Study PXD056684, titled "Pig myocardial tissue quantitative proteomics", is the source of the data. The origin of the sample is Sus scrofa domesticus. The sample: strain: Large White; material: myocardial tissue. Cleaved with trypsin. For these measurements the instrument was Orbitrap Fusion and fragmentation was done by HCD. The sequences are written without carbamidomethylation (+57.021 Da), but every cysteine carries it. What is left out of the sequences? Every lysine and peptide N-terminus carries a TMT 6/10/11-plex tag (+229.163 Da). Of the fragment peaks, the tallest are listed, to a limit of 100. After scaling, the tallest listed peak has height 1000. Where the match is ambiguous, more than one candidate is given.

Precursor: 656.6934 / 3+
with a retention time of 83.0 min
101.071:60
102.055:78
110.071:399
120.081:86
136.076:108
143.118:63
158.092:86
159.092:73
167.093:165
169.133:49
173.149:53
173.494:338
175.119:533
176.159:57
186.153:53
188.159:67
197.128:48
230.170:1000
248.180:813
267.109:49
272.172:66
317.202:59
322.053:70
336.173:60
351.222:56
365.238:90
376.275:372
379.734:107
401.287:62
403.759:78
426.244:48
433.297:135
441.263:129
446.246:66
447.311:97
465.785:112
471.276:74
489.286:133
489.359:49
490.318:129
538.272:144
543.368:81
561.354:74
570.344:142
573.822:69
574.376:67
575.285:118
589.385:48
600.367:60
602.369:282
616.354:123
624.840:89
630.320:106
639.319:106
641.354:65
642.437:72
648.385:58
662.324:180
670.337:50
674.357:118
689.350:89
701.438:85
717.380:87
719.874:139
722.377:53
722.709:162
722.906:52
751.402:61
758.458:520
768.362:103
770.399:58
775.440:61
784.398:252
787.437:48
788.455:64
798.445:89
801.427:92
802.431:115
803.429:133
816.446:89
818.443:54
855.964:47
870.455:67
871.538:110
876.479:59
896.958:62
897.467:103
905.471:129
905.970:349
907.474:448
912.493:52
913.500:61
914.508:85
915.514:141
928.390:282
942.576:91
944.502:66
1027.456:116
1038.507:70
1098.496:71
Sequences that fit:
1. TDEVIGQDKWYR (prob. 90%)
Modified residues: only the fixed ones
Calculated monoisotopic mass: 1967.0518 Da
Backbone bonds with an ion: 7 of 11
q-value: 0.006
Precursor neutral mass: 1967.058 Da
Residues the ladder does not order: T1-D2, G6-D8, W10-Y11
Peak assignments: 101.071 [immonium Q], 102.055 [immonium E], 136.076 [immonium Y], 158.092 [y1-NH3], 159.092 [immonium W], 175.119 [y1], 230.170 [intact tag], 441.263 [y4++], 446.246 [b2], 575.285 [b3], 674.357 [b4], 722.906 [b9++], 787.437 [b5], 897.467 [b11++]
Apparently also in the isolation window: TTGLVGLAVCETPHER (3+, m/z 657.02): 489.286 [b3], 538.272 [y4], 602.369 [b4], 639.319 [y5], 701.438 [b5], 758.458 [b6], 768.362 [y6], 871.538 [b7], 928.390 [y7], 942.576 [b8], 1027.456 [y8], 1098.496 [y9]